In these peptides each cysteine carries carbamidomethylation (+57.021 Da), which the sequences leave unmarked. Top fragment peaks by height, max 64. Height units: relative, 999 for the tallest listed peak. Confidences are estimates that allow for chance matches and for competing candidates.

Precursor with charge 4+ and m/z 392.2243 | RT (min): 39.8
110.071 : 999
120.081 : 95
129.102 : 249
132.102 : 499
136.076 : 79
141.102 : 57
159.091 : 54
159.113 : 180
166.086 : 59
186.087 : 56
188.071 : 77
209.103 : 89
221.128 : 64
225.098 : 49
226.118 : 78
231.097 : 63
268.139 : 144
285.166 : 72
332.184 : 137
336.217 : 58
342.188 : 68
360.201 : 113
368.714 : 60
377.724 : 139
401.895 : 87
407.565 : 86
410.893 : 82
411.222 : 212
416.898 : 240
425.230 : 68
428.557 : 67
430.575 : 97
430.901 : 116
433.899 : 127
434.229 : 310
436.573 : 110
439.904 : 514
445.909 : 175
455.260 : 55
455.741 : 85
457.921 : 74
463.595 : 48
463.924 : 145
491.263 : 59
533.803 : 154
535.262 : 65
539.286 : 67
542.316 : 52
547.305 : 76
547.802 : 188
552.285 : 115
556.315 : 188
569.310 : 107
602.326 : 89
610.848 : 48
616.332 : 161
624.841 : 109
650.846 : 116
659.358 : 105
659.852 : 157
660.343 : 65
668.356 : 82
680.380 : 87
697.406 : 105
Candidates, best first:
  QRLGNKTEIAHSVL | 0.99
Molecular formula: C67H116N22O21; Error: -0.3 ppm; Source protein: Peroxisomal 2,4-dienoyl-CoA reductase [(3E)-enoyl-CoA-producing] (DECR2, Q9NUI1); Observed mass: 1564.868 Da; Stretches of unproven order: Q1-R2, L3-N5, T7-A10
Matched peaks: y1 (132.102), y4 (455.260), b2 (285.166), b5 (569.310), b6 (697.406), b10++ (556.315), b11++ (624.841), b11+++ (416.898), b12++ (668.356), b12+++ (445.909), b2-NH3 (268.139), b5-NH3 (552.285), b6-NH3 (680.380), b8-NH3++ (455.741), b10-H2O++ (547.305), b10-NH3++ (547.802), b11-NH3++ (616.332), b12-H2O++ (659.358), b12-NH3++ (659.852), int AH (209.103), int HS (225.098), int TE (231.097), immonium H (110.071)

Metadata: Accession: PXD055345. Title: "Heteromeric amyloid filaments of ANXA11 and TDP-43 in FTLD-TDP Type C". The sample was taken from Homo sapiens. Digest: chymotrypsin. Which instrument and fragmentation? Q Exactive Plus and HCD.